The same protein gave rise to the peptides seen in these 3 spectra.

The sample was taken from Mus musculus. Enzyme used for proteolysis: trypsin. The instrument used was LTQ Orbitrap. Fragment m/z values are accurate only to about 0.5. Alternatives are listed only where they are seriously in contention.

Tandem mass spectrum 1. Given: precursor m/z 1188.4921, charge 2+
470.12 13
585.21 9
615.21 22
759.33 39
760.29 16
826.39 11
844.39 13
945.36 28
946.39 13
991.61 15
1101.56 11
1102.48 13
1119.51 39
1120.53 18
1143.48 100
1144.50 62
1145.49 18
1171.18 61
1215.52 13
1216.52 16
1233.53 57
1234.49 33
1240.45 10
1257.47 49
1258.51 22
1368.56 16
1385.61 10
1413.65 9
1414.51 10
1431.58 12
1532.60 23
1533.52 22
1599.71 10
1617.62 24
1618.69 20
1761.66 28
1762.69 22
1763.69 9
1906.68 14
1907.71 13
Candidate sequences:
* HSFQDTQFQNPTWC[Propionamide]DYC[Carbamidomethyl]K | fairly high
What each peak is:
y_8+ 1143.48
y_8+ 13C 1144.50
b_10+ 1233.53
y_9+ 1257.47
b_9+ 1119.51
y_5+ 759.33
b_10+ 13C 1234.49
y_6+ 945.36
y_13+ 1761.66
b_13+ 1617.62
y_11+ 1532.60
y_13+ 13C 1762.69
y_11+ 13C 1533.52
y_9+ 13C 1258.51
b_5+ 615.21
b_13+ 13C 1618.69
b_9+ 13C 1120.53
y_10-NH3+ 1368.56
b_10-NH3+ 1216.52
y_5+ 13C 760.29
b_15+ 1906.68
b_15+ 13C 1907.71
b_7+ 844.39
b_9-NH3+ 1102.48
y_3+ 470.12
y_6+ 13C 946.39
b_10-H2O+ 1215.52
b_12+ 1431.58
b_7-H2O+ 826.39
b_9-H2O+ 1101.56
b_13-H2O+ 1599.71
y_9-NH3+ 1240.45
b_12-NH3+ 1414.51
y_10+ 1385.61
y_4+ 585.21
b_12-H2O+ 1413.65

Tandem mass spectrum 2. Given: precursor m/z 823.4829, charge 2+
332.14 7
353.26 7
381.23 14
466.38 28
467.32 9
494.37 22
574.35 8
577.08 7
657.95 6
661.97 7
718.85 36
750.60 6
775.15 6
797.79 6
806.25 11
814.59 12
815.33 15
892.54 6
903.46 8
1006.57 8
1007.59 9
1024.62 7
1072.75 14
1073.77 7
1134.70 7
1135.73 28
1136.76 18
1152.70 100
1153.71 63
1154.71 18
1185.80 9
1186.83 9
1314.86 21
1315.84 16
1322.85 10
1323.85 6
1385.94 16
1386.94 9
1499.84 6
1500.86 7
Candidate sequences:
* PLLGLPPRVEIEANK | high
What each peak is:
y_10+ 1152.70
y_10+ 13C 1153.71
y_13++ 718.85
a_5+ 466.38
y_10-NH3+ 1135.73
b_5+ 494.37
b_12+ 1314.86
y_10-NH3+ 13C 1136.76
b_12+ 13C 1315.84
b_13+ 1385.94
prec-NH3++ 815.33
b_10+ 1072.75
b_4+ 381.23
prec-H2O++ 814.59
y_12+ 1322.85
b_13+ 13C 1386.94
b_11+ 1185.80
y_5+ 574.35
a_4+ 353.26
y_10-H2O+ 1134.70
y_12++ 661.97
b_10+ 13C 1073.77
y_10++ 577.08
y_3+ 332.14
y_14++ 775.15
b_14++ 750.60
b_12++ 657.95
y_12+ 13C 1323.85
b_14+ 1499.84

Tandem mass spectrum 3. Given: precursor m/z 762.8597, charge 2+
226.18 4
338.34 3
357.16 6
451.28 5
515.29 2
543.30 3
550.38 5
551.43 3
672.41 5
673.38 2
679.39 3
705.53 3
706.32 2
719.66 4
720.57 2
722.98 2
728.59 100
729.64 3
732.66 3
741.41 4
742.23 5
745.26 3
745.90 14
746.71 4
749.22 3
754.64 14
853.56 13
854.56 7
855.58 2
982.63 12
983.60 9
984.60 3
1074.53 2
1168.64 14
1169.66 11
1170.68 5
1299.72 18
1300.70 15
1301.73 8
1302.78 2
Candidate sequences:
* PQMWESSEVLYR | high
What each peak is:
y_10+ 1299.72
y_10+ 13C 1300.70
y_9+ 1168.64
prec-NH3++ 754.64
y_7+ 853.56
y_8+ 982.63
y_9+ 13C 1169.66
y_8+ 13C 983.60
y_7+ 13C 854.56
b_3+ 357.16
y_3+ 451.28
b_5+ 672.41
y_4+ 550.38
b_6-H2O+ 741.41
b_2+ 226.18
b_4+ 543.30
y_11-H2O++ 705.53
y_2+ 338.34
y_5+ 679.39
b_5+ 13C 673.38
a_4+ 515.29
b_9+ 1074.53

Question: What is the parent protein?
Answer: PDZ domain-containing protein 8 (Pdzd8, B9EJ80).

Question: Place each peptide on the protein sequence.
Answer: PQMWESSEVLYR (669-680), HSFQDTQFQNPTWCDYCK (834-851), PLLGLPPRVEIEANK (905-919).

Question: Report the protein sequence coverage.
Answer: Residues covered: 45; residues in the protein: 1147; coverage: 4%.